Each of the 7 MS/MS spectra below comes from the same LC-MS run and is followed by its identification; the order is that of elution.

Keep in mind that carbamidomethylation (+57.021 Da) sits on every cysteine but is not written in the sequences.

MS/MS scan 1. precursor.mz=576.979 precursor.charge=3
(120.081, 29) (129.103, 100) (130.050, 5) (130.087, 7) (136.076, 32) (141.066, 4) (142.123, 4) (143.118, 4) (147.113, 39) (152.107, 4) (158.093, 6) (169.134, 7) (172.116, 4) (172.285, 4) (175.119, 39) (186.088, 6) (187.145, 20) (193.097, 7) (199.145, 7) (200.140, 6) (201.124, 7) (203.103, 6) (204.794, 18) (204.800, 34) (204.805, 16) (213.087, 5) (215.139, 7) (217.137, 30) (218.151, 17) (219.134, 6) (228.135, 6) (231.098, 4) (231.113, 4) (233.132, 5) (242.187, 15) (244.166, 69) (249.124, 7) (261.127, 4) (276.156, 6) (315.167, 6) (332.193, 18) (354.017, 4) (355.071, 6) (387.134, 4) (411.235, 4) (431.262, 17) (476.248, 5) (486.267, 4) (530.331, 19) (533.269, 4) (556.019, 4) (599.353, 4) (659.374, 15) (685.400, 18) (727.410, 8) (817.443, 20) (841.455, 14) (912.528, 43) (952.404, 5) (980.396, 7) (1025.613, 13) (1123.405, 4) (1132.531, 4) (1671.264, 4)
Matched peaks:
147.113 y(1)
218.151 y(2)
332.193 y(3)
431.262 y(4)
530.331 y(5)
659.374 y(6)
817.443 y(8)
215.139 b(2)
486.267 b(4)
599.353 b(5)
727.410 b(6)
841.455 b(7)
129.103 y(1)-H2O
130.087 y(1)-NH3
200.140 y(2)-H2O
201.124 y(2)-NH3
315.167 y(3)-NH3
187.145 a(2)
What it could be:
1. LTDRIQNAGTEVVNAK [0.99]
Molecular formula: C72H125N23O26
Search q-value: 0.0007

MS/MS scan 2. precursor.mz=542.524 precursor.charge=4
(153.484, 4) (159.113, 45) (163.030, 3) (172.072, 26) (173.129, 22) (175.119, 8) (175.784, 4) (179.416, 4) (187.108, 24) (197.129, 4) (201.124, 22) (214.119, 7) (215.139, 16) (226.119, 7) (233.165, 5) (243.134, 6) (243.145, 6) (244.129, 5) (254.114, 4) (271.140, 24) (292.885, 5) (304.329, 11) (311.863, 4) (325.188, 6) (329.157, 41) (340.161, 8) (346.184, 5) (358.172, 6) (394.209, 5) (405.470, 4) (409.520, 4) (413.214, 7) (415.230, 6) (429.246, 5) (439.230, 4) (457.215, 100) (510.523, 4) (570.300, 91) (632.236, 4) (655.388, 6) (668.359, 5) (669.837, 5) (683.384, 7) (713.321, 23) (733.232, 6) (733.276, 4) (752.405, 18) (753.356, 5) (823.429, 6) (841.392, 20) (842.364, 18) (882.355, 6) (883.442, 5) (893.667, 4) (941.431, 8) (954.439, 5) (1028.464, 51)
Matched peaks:
413.214 y(3)
713.321 y(6)
842.364 y(7)
941.431 y(8)
1028.464 y(9)
329.157 b(3)
457.215 b(4)
570.300 b(5)
683.384 b(6)
752.405 b(7)-H2O
655.388 a(6)
159.113 internal SV-CO
172.072 internal NG
173.129 internal LS-CO
187.108 internal SV
201.124 internal LS
214.119 internal VN
226.119 internal GVS-H2O
244.129 internal GVS
271.140 internal VNG
358.172 internal SVNG
What it could be:
1. RGDQLLSVNGVSVEGENHEK [0.90]
Molecular formula: C89H147N29O34
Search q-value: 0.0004

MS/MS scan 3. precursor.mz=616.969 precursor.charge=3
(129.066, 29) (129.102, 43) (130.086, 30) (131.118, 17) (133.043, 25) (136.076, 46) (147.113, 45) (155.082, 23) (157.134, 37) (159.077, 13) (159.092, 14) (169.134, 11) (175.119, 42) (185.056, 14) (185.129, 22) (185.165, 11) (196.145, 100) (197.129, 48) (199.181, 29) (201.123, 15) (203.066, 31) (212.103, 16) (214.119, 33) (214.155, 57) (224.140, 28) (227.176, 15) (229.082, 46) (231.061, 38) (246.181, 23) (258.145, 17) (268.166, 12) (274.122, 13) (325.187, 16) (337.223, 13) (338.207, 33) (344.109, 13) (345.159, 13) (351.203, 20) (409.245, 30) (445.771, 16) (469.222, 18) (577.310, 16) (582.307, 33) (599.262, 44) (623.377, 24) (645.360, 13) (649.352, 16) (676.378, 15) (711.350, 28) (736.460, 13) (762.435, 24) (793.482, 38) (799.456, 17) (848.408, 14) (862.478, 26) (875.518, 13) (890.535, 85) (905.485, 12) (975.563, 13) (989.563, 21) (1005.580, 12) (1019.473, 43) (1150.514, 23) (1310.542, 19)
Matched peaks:
175.119 y(1)
469.222 y(3)
582.307 y(4)
711.350 y(5)
848.408 y(6)
1019.473 y(8)
1150.514 y(9)
1310.542 y(10)
224.140 b(2)-H2O
337.223 b(3)-H2O
338.207 b(3)-NH3
409.245 b(4)-NH3
214.155 a(2)
345.159 internal ALC
133.043 C(cam) immonium
136.076 Y immonium
What it could be:
1. QILALCMGNHELYMR [0.99]
Molecular formula: C79H129N23O22S3
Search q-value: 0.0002
Probable co-eluting peptide: SAVLSVVAFSPR (2+, m/z 616.85): b(2) 159.077, b(3) 258.145, y(5) 577.310, y(6) 676.378, y(8) 862.478, y(9) 975.563

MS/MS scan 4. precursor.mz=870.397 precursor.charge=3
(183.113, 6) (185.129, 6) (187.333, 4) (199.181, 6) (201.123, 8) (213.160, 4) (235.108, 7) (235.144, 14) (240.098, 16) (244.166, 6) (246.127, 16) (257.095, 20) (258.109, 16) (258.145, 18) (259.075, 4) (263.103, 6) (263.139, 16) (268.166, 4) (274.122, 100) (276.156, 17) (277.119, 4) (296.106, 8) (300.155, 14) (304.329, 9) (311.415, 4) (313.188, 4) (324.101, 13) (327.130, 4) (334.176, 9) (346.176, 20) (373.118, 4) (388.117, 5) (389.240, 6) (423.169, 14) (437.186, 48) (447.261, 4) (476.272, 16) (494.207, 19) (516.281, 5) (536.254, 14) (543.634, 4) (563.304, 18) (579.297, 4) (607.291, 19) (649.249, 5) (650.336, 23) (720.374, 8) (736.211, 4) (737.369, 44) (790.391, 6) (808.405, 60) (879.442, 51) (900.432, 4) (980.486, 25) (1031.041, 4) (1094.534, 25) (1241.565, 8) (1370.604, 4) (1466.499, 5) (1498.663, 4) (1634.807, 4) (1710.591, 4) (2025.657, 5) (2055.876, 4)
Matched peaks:
276.156 y(2)
389.240 y(3)
476.272 y(4)
563.304 y(5)
650.336 y(6)
737.369 y(7)
808.405 y(8)
879.442 y(9)
980.486 y(10)
1094.534 y(11)
1241.565 y(12)
1370.604 y(13)
1498.663 y(14)
274.122 b(2)
437.186 b(3)
536.254 b(4)
607.291 b(5)
720.374 b(6)
258.145 y(2)-H2O
790.391 y(8)-H2O
246.127 a(2)
579.297 a(5)
183.113 internal SL-H2O
185.129 internal AL
201.123 internal SL
235.108 internal DF-CO
235.144 internal YV-CO
240.098 internal EQ-H2O
258.109 internal EQ
263.103 internal DF
263.139 internal YV
277.119 internal FE
296.106 internal CY-CO
300.155 internal ALD
324.101 internal CY
334.176 internal YVA
423.169 internal CYV
447.261 internal YVAL
494.207 internal CYVA
What it could be:
1. LCYVALDFEQEM[+15.9949]NTAASSSSLEK [0.99]
Molecular formula: C110H173N27O42S2
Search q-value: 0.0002

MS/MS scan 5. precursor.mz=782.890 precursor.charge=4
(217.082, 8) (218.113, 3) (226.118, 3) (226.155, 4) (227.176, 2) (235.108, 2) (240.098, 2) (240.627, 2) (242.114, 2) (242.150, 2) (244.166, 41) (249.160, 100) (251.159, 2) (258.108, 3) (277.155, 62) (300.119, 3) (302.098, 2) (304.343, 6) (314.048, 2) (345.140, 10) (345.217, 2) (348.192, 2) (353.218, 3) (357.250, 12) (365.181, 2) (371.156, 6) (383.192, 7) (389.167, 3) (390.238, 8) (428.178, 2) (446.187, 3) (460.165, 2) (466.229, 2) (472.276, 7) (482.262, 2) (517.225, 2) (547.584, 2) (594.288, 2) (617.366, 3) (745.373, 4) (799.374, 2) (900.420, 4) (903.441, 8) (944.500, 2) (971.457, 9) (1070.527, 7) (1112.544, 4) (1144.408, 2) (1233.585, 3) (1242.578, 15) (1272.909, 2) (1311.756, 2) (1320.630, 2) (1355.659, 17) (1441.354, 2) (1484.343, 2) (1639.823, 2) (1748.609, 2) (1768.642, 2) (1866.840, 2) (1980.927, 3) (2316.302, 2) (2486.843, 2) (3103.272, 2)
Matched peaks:
244.166 y(2)
357.250 y(3)
472.276 y(4)
745.373 y(7)
903.441 y(9)
971.457 y(17)²⁺
277.155 b(2)
390.238 b(3)
226.155 y(2)-H2O
1320.630 b(24)-NH3²⁺
249.160 a(2)
217.082 internal SE
226.118 internal QP
227.176 internal LI
240.098 internal EQ-H2O
258.108 internal EQ
302.098 internal ADD
345.140 internal SEQ
353.218 internal PIAA
389.167 internal ATSE
446.187 internal TSEQ
What it could be:
1. YLIATSEQPIAALHRDEWMSASADDLPK [0.90]
Molecular formula: C138H214N36O45S
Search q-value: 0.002

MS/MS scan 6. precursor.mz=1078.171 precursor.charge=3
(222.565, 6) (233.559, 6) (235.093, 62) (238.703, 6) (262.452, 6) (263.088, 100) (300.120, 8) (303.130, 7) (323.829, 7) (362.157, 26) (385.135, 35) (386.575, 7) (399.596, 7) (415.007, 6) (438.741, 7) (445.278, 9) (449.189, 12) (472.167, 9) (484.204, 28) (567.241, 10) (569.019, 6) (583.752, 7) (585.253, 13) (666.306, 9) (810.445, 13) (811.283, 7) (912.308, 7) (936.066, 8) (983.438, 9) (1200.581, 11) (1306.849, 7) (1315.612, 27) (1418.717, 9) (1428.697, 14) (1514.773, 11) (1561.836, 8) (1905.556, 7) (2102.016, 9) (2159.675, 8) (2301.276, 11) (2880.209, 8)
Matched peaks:
445.278 y(4)
810.445 y(7)
1200.581 y(10)
1315.612 y(11)
1428.697 y(12)
263.088 b(2)
362.157 b(3)
449.189 b(4)
235.093 a(2)
300.120 internal SPD
385.135 internal PDGD
484.204 internal PDGDV
585.253 internal PDGDVT
What it could be:
1. MMVSPDGDVTVTNDGATILDMMQVEHQVAK [0.90]
Molecular formula: C134H222N36O48S4
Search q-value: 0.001

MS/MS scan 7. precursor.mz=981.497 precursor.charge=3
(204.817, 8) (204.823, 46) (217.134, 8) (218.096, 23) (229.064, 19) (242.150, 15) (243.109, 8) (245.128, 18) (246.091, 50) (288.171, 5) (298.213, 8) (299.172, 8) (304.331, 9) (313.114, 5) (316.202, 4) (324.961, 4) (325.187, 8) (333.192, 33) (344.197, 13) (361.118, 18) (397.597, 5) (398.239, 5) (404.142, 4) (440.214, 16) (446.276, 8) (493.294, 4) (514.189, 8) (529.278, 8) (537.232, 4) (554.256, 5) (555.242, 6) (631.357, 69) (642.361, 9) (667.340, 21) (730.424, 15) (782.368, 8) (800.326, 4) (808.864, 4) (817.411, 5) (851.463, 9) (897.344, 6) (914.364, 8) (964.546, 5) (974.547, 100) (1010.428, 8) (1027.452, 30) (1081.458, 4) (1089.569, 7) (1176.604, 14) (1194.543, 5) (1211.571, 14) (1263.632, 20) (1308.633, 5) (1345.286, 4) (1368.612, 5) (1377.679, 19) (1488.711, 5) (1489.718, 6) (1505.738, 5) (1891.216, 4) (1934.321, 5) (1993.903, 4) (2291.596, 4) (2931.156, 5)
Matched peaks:
333.192 y(2)
446.276 y(3)
631.357 y(5)
730.424 y(6)
974.547 y(8)
1089.569 y(9)
1176.604 y(10)
1263.632 y(11)
1377.679 y(12)
1505.738 y(13)
246.091 b(2)
361.118 b(3)
800.326 b(7)
914.364 b(8)
1027.452 b(9)
1211.571 b(11)
1488.711 y(13)-NH3
229.064 b(2)-NH3
897.344 b(8)-NH3
1010.428 b(9)-NH3
1194.543 b(11)-NH3
218.096 a(2)
217.134 internal PF-CO
242.150 internal LQ
243.109 internal QN
245.128 internal PF
298.213 internal IIA
299.172 internal GQL
325.187 internal PLN
344.197 internal PFV
398.239 internal VGQL
404.142 internal NSSD
440.214 internal DPLN
529.278 internal PFVGQ
554.256 internal PLNDN
642.361 internal PFVGQL
667.340 internal PLNDNI
1489.718 y(13)-NH3 isotope
What it could be:
1. NMDPLNDNIIALLQNSSDPFVGQLWK [0.99]
Molecular formula: C131H204N34O41S
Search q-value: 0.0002

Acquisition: Digestion: trypsin. MS used: Q Exactive.